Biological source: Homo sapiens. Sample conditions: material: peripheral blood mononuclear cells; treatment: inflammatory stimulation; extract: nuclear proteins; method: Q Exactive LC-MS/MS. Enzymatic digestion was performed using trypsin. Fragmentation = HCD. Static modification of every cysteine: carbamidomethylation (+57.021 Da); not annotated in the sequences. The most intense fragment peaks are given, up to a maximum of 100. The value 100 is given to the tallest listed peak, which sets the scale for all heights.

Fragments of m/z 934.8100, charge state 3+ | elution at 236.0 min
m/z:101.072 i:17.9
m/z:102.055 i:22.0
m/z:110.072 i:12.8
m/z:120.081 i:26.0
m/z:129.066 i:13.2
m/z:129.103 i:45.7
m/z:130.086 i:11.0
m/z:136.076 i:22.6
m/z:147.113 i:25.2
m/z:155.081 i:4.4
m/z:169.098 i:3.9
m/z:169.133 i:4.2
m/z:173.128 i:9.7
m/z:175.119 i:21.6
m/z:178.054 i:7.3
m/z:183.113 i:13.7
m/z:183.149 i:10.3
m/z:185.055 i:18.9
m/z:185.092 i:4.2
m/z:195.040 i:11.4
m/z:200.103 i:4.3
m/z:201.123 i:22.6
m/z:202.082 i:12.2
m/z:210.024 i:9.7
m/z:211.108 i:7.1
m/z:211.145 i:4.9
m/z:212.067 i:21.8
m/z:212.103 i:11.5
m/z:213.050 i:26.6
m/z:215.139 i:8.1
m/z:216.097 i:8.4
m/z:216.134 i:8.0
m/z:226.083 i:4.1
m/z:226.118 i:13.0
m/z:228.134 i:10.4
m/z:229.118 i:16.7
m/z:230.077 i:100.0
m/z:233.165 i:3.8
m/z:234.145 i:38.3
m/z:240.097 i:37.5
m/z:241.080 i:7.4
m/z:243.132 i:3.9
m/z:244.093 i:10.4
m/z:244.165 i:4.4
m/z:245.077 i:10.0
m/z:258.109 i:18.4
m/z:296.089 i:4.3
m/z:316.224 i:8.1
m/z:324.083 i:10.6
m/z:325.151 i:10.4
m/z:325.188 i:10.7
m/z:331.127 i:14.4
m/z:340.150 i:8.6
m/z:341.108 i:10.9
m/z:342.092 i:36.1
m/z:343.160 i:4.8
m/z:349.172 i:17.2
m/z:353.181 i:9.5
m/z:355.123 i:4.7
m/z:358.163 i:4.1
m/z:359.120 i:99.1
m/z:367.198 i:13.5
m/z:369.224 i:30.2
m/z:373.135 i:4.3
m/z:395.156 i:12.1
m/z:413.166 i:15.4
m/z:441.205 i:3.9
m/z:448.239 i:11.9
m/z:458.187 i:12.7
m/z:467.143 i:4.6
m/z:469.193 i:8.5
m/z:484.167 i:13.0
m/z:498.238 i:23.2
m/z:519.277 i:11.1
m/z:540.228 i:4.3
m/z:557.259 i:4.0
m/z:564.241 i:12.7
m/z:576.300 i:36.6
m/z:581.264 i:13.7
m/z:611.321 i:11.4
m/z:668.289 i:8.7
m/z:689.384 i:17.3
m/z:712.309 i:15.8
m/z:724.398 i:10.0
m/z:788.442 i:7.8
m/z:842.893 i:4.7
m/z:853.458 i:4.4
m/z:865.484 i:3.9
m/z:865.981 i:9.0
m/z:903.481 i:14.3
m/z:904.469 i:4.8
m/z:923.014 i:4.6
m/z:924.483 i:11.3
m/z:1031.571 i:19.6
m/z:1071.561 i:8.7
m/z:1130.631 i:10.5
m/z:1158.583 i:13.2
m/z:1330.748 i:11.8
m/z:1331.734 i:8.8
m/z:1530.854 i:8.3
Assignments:
b2 230.08
b3 359.12
y1-H2O 129.10
y2 234.15
internal EQ-H2O 240.10
y6 576.30
b3-NH3 342.09
b2-NH3 213.05
y1 147.11
internal SL 201.12
immonium E 102.06
b2-H2O 212.07
y10 1031.57
internal EQ 258.11
immonium Q 101.07
y7 689.38
y3 349.17
internal EV 229.12
a3 331.13
y9 903.48
internal SL-H2O 183.11
internal GA 129.07
b4 458.19
a2 202.08
y4 448.24
y13 1330.75
y5 519.28
y1-NH3 130.09
b3-H2O 341.11
y11 1130.63
internal GAV 228.13
internal NEV-H2O 325.15
internal NE 244.09
internal ED 245.08
internal SL-CO 173.13
y17²⁺ 13C 865.98
internal EVE-H2O 340.15
internal QS 216.10
y15 1530.85
y2-H2O 216.13
y8 788.44
internal EV-H2O 211.11
internal NEV 343.16
internal QED-H2O 355.12
internal QED 373.14
internal AQ 200.10
internal NE-H2O 226.08
internal EVE 358.16
y17²⁺ 865.48
Candidate peptides:
* DNEVEQEDLAQSLSLVKDVIGAVDSK selected as M+1 (90%)
Mods: none | Formula: C118H197N31O47 | Intensity explained: 63% | Bond coverage: 17 of 25 | From protein: A-kinase anchor protein 13 (AKAP13, Q12802) | Location: 2166-2191 | Taxon: Homo sapiens | Precursor neutral mass: 2801.408 Da (M+1 peak) | Residues the ladder does not order: D1-N2, E5-L9, A10-Q11, S12-L13, S14-L15